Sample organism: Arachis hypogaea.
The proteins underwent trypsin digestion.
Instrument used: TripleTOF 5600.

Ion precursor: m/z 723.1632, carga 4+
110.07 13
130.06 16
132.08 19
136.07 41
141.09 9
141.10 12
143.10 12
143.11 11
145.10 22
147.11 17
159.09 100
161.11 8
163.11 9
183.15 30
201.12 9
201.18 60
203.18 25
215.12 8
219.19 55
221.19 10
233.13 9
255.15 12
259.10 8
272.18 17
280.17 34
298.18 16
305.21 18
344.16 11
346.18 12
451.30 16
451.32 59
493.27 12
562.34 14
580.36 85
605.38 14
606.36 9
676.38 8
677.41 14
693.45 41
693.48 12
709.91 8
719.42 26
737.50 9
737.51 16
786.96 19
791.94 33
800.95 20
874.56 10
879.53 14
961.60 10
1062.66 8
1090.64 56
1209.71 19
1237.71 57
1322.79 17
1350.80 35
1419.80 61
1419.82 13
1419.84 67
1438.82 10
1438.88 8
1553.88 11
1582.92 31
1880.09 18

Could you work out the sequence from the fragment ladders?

The precursor ion (m/z 723.1632, charge 4+) has a neutral mass of 2888.624 Da.

Start at 19.018 (water plus a proton) and follow the y series from the C-terminus:
y1 451.32: +432.30 = K(+304.21)
y2 580.36: +129.04 = E
y3 693.45: +113.09 = L/I
y4 879.53: +186.08 = W
Spacing between the final y ion and MH+: 2010.10 = a stretch that the mass alone does not identify

In the b series, reading runs from the N-terminus and begins at a proton (1.007):
b1 737.51: +736.50 = K(+304.21) with the terminal +304.21
b2 874.56: +137.05 = H
b3 961.60: +87.04 = S
b4 1090.64: +129.04 = E
b5 1237.71: +147.07 = F
b6 1350.80: +113.09 = L/I

Across the two ladders, b 1350.80 to the complement of y 879.53: 660.31 = a stretch that the mass alone does not identify

The steps fix [iTRAQ8plex]-K[iTRAQ8plex]HSEFL<gap 660.31>WLEK[iTRAQ8plex], where a mass stands for residues that they leave open. L stands for leucine or isoleucine, which have the same mass.

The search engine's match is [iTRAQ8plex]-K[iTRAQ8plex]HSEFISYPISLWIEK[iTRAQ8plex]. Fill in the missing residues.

SYPISL weighs 660.348, for the gap of 660.31.
Total: 2888.657 Da calculated, 2888.624 Da from the precursor.

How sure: 99%
Identified fragments:
| m/z | ion |
|---|---|
| 451.32 | y_1 |
| 580.36 | y_2 |
| 693.45 | y_3 |
| 879.53 | y_4 |
| 737.51 | b_1 |
| 874.56 | b_2 |
| 961.60 | b_3 |
| 1090.64 | b_4 |
| 1237.71 | b_5 |
| 1350.80 | b_6 |
| 719.42 | b_7^2+ |
| 800.95 | b_8^2+ |
| 562.34 | y_2-H2O |
| 1419.82 | b_7-H2O |
| 791.94 | b_8-H2O^2+ |
| 1880.09 | b_11-H2O |
| 1322.79 | a_6 |
| 110.07 | imm(H) |
| 159.09 | imm(W) |